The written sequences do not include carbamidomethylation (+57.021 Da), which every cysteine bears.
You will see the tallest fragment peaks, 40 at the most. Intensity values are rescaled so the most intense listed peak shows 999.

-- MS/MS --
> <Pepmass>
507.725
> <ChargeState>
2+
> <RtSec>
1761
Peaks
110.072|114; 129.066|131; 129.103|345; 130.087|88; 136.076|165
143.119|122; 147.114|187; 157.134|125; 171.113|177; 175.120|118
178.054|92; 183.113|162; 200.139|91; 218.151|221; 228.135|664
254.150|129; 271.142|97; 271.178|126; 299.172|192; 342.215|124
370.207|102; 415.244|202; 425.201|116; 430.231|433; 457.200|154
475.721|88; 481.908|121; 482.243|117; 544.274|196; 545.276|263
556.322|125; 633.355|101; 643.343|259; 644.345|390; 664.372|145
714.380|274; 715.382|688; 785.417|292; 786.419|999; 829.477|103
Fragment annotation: 175.120 is y1 +R | 457.200 is y7^2+ | 425.201 is y7-64^2+ | 171.113 is a2 | 475.721 is parent-64^2+
Best match: TPM(+15.99)M(+15.99)EAFR
Confidence: probable, 90%
Molecular formula: C42H67N11O14S2
Theoretical neutral mass: 1013.4310 Da
Bond coverage: 2 of 7
From protein: Cell division protein FtsZ (ftsZ, A0ABT6TJY6)
Protein positions: 177-184
Observed mass: 1013.435 Da

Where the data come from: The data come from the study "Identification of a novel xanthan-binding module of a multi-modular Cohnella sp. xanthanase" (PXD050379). The origin of the sample is Cohnella sp. Conditions of this sample: strain: 56 VKM B-36720; genome: JAZDQE000000000; material: culture supernatant (secretome); extract: in-gel tryptic digest. The peptides result from digestion with trypsin. Mass spectrometer Q Exactive HF, fragmentation HCD.